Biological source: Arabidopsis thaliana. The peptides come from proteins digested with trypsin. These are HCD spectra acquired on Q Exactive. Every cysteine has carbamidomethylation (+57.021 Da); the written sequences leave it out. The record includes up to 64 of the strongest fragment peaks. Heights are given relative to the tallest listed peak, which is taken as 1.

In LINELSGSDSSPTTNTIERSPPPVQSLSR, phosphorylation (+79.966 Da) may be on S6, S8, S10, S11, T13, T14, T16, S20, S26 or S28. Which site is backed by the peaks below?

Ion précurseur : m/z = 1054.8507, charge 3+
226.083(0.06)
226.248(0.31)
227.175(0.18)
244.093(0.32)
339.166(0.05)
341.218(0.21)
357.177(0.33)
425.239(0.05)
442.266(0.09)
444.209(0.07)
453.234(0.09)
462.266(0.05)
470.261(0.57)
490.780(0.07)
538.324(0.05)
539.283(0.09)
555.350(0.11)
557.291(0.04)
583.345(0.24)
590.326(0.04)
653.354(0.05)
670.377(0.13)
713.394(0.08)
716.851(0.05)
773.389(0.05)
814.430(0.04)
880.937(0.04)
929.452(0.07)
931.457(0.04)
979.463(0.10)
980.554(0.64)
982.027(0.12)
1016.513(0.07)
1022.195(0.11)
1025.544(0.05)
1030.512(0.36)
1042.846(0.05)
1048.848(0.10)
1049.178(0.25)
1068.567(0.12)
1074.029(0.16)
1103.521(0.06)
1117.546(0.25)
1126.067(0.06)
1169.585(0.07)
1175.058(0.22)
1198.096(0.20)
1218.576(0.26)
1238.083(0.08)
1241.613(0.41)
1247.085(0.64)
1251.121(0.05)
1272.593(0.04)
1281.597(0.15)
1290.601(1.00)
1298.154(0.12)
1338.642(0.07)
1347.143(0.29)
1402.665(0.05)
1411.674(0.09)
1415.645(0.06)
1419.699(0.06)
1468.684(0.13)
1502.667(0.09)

Site assignment: S20 (LINELSGSDSSPTTNTIERS(+79.97)PPPVQSLSR). The signal assigned to y12^2 at 716.851 and y13^2 at 773.389 is compatible with S20 and not with T16. y12^2 at 716.851, y13^2 at 773.389 and y15^2 at 880.937: consistent with S20, not with T14. A fit to y4 at 462.266, y9^2 at 490.780 and y9 at 980.554 is obtained with S20 and not with S26.

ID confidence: confident, 98%
Fragment ions:
1290.60	y24^2
1247.09	y23^2
980.55	y9
470.26	b4
1241.61	y24-98^2
1030.51	y18^2
357.18	int. INE
244.09	int. NE
1347.14	y25^2
1218.58	y22^2
1049.18	prec-17^3
1117.55	y20^2
583.35	b5
1175.06	y21^2
341.22	b3
1198.10	y23-98^2
227.18	b2
1074.03	y19^2
1281.60	y24-18^2
670.38	b6
1468.68	y27^2
1298.15	y25-98^2
1022.20	prec-98^3
555.35	a5
979.46	y27^3
1048.85	prec-18^3
442.27	a4
453.23	b4-17
1411.67	y26^2
1238.08	y23-18^2
444.21	int. NELS
1169.59	y22-98^2
929.45	b9
490.78	y9^2
226.08	int. NE-18
1126.07	y21-98^2
1103.52	b11
1419.70	y27-98^2
1402.67	b14
339.17	int. INE-18
462.27	y4
773.39	y13^2
716.85	y12^2
653.35	b6-17
590.33	y5
931.46	y16^2
880.94	y15^2
814.43	b8